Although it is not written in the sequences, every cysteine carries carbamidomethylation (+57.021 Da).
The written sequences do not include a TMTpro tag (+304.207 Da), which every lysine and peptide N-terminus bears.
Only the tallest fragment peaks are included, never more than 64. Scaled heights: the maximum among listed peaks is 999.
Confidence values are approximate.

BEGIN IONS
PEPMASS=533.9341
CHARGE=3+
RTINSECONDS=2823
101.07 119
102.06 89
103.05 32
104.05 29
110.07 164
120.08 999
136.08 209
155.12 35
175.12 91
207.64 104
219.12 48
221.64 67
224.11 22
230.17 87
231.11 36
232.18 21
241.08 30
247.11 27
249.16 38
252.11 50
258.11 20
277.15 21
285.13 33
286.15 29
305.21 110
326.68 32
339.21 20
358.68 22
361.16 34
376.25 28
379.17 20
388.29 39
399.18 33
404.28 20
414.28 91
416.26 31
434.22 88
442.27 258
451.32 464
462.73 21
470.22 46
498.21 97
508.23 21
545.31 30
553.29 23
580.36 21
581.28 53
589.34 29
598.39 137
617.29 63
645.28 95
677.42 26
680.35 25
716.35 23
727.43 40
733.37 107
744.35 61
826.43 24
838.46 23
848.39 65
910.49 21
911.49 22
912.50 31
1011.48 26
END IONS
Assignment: HFYDGMEIQR
ID confidence: 99%
Mass error: -2.0 ppm; Cleavages seen: 8 of 9; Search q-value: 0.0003; Observed mass: 1598.780 Da
Peak assignments: 175.12 -> y1, 416.26 -> y3, 545.31 -> y4, 733.37 -> y6, 848.39 -> y7, 442.27 -> b1, 221.64 -> b1++, 589.34 -> b2, 434.22 -> b4++, 462.73 -> b5++, 286.15 -> y2-NH3, 414.28 -> a1, 101.07 -> Imm-Q, 102.06 -> Imm-E, 104.05 -> Imm-M, 110.07 -> Imm-H, 120.08 -> Imm-F, 136.08 -> Imm-Y, 305.21 -> cleaved tag

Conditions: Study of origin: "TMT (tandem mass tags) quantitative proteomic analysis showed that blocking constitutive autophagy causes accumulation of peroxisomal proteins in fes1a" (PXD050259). Source organism: Arabidopsis thaliana. Digested with trypsin. Instrument: Q Exactive HF; fragmentation: HCD.